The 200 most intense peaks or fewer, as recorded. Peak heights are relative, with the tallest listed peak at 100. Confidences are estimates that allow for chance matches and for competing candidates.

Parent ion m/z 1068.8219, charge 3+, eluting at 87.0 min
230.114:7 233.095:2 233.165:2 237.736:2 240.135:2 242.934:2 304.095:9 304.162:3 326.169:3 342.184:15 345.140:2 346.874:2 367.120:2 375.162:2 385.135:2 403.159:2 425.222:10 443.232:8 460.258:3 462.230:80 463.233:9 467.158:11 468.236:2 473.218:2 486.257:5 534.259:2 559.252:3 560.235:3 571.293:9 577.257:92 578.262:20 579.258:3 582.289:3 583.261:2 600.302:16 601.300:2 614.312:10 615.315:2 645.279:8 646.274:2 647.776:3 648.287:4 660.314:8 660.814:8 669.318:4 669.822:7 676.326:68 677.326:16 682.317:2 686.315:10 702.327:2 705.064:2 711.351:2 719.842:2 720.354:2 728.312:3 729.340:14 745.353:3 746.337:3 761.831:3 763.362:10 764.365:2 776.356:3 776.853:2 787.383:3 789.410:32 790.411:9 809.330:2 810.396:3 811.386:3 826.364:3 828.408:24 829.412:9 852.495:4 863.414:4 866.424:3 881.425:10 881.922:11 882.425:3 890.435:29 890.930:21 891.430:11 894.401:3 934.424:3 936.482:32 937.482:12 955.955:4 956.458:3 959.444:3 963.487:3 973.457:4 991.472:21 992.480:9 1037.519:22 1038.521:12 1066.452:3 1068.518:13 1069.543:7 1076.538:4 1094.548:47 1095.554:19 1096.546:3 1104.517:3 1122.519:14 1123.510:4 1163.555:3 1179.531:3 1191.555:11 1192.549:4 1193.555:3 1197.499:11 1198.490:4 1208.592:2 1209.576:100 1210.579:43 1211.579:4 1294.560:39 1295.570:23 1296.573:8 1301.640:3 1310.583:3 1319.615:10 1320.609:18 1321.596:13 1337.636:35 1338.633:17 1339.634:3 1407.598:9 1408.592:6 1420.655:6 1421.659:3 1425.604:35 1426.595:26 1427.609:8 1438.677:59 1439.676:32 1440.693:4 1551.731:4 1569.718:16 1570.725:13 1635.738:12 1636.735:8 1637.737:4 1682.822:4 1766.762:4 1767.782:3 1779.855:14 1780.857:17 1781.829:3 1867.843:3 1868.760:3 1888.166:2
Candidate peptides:
1. DIKEQDVFM[+15.9949]GDMPLM[+15.9949]TQNGTFVVNGTER | 0.90
Modified residues: oxidation on M9 and oxidation on M15 | Elemental formula: C135H214N36O48S3 | Precursor mass error: -4.2 ppm | Share of listed intensity explained: 35% | Backbone bonds with an ion: 12 of 27 | Species: Paracoccus denitrificans
Peaks accounted for: {"304.162": "y2", "462.230": "y4", "1569.718": "y14", "1682.822": "y15", "1779.855": "y16", "890.435": "y16(2+)", "955.955": "y17(2+)", "486.257": "b4", "614.312": "b5", "729.340": "b6", "828.408": "b7", "1122.519": "b9", "1179.531": "b10", "1294.560": "b11", "647.776": "b11(2+)", "1425.604": "b12", "761.831": "b13(2+)", "1635.738": "b14", "559.252": "y5-NH3", "1551.731": "y14-H2O", "776.356": "y14-H2O(2+)", "881.425": "y16-H2O(2+)", "468.236": "b4-H2O", "810.396": "b7-H2O", "811.386": "b7-NH3", "1104.517": "b9-H2O", "1407.598": "b12-H2O", "304.095": "int(GDM)", "342.184": "int(MPL)", "460.258": "int(FVVN)", "467.158": "int(FM[+15.9949]GD)", "463.233": "y4 M+1", "615.315": "b5 M+1", "776.853": "y14-H2O(2+) M+1", "829.412": "b7 M+1", "881.922": "y16-H2O(2+) M+1", "882.425": "y16-H2O(2+) M+2", "890.930": "y16(2+) M+1", "891.430": "y16(2+) M+2", "956.458": "y17(2+) M+1", "1295.570": "b11 M+1", "1296.573": "b11 M+2", "1408.592": "b12-H2O M+1", "1426.595": "b12 M+1", "1427.609": "b12 M+2", "1570.725": "y14 M+1", "1636.735": "b14 M+1", "1637.737": "b14 M+2", "1780.857": "y16 M+1"}

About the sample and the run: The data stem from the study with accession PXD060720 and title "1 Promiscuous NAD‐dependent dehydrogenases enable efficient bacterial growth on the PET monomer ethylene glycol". The sample under study is from Paracoccus denitrificans SD1. Conditions of this sample: material: cells. Digestion enzyme: trypsin. Instrument and fragmentation method: Orbitrap Exploris 480, HCD.